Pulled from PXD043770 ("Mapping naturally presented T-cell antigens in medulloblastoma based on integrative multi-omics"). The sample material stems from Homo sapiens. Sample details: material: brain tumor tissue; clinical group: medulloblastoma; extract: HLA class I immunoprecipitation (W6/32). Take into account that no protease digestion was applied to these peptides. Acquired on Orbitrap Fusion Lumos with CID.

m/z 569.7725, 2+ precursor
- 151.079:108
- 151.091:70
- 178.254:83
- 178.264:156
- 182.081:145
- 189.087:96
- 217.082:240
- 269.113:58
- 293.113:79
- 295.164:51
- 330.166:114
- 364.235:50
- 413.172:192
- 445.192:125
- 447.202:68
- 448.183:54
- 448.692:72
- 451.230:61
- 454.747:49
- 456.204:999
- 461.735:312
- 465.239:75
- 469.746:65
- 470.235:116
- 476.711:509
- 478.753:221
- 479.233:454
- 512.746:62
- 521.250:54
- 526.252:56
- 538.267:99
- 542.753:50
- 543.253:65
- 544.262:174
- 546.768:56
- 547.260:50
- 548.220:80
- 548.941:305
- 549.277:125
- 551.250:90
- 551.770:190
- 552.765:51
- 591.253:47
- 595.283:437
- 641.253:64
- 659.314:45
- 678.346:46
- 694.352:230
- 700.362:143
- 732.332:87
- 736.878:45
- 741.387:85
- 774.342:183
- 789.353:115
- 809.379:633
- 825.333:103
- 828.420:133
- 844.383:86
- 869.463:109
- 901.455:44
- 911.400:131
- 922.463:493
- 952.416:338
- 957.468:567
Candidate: SEIDVRQEY, 0.99
PTMs: none
Monoisotopic mass: 1137.5302 Da
Error: +0.2 ppm
Backbone bonds with an ion: 8 of 8
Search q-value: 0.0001
Source protein: Plexin-D1 (PLXND1, Q9Y4D7)
Species: Homo sapiens
Precursor neutral mass: 1137.530 Da
Identified fragments:
y1 182.08
a2 189.09
b2 217.08
y2-H2O 293.11
b3 330.17
b4 445.19
y7(2+) 461.74
b8-H2O(2+) 470.24
b8(2+) 479.23
y8(2+) 526.25
b5 544.26
y4 595.28
y5 694.35
b6 700.36
y6 809.38
b7 828.42
y7 922.46
b8 957.47
Likely co-fragmented peptide: LLHDRSFSY/2 at m/z 569.29, with y2 269.11, b3 364.24, y5 659.31, y6 774.34, b7 869.46, y7 911.40